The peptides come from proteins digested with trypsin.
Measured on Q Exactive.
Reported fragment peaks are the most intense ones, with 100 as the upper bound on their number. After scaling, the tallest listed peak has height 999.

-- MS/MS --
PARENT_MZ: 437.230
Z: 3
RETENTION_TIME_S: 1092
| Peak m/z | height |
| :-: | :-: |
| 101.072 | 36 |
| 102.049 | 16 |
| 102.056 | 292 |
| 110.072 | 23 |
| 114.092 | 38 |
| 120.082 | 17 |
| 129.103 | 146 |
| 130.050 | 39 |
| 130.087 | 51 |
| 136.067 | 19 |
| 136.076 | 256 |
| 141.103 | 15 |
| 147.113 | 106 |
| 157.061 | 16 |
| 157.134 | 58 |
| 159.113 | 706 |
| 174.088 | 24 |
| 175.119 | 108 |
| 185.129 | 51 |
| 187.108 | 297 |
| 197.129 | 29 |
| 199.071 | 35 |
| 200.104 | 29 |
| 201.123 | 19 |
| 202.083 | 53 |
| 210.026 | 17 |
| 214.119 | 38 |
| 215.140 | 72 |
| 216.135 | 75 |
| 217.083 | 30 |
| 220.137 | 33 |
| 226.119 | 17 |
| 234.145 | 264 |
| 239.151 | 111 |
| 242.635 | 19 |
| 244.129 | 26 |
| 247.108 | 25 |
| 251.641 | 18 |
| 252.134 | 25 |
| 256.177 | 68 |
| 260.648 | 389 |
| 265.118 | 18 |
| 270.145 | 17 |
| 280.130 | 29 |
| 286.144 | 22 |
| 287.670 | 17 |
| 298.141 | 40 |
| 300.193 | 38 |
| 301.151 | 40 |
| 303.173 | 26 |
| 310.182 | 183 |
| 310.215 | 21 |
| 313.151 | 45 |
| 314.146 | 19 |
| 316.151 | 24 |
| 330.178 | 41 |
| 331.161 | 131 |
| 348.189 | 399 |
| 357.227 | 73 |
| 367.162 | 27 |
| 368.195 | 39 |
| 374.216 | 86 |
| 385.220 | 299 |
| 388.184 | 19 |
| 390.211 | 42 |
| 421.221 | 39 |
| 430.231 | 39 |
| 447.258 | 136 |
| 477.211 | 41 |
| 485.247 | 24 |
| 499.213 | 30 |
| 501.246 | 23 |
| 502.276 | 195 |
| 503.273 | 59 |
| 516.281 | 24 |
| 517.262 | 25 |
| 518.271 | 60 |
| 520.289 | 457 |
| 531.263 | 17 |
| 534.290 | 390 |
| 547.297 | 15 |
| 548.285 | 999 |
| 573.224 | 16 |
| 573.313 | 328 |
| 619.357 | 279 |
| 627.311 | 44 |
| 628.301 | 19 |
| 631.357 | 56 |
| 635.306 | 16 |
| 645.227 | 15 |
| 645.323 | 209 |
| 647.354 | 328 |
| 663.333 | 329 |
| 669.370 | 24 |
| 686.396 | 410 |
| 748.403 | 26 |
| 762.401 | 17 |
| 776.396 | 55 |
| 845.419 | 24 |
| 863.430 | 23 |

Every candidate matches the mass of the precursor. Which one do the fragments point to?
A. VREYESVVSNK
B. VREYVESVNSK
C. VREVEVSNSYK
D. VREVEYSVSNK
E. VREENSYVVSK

B, i.e. VREYVESVNSK. In terms of matched b and y ions, the counts are 8 for A, 13 for B, 4 for C, 8 for D and 5 for E.

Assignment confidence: 99%
Annotated peaks: {"102.056": "E immonium", "129.103": "y1-H2O+", "130.087": "y1-NH3+", "136.076": "Y immonium", "147.113": "y1+", "174.088": "internal NS-CO", "199.071": "internal ES-H2O", "202.083": "internal NS", "214.119": "internal VN", "216.135": "y2-H2O+", "217.083": "internal ES", "234.145": "y2+", "239.151": "b2-NH3+", "256.177": "b2+", "298.141": "internal VES-H2O", "301.151": "internal SVN", "316.151": "internal VES", "330.178": "y3-H2O+", "331.161": "y3-NH3+", "348.189": "y3+", "357.227": "a3+", "368.195": "b3-NH3+", "385.220": "b3+", "388.184": "internal SVNS", "430.231": "y4-NH3+", "447.258": "y4+", "516.281": "y5-H2O+", "517.262": "y5-NH3+", "520.289": "a4+", "531.263": "b4-NH3+", "534.290": "y5+", "548.285": "b4+", "619.357": "a5+", "645.323": "y6-H2O+", "647.354": "b5+", "663.333": "y6+", "748.403": "a6+", "762.401": "y7+", "776.396": "b6+", "845.419": "b7-H2O+", "863.430": "b7+"}
Further peaks fit a co-eluting peptide: SVLAQAQR (2+), giving y1+ 175.119, b2+ 187.108, b3+ 300.193, y3+ 374.216, y4+ 502.276, y5+ 573.313, y6+ 686.396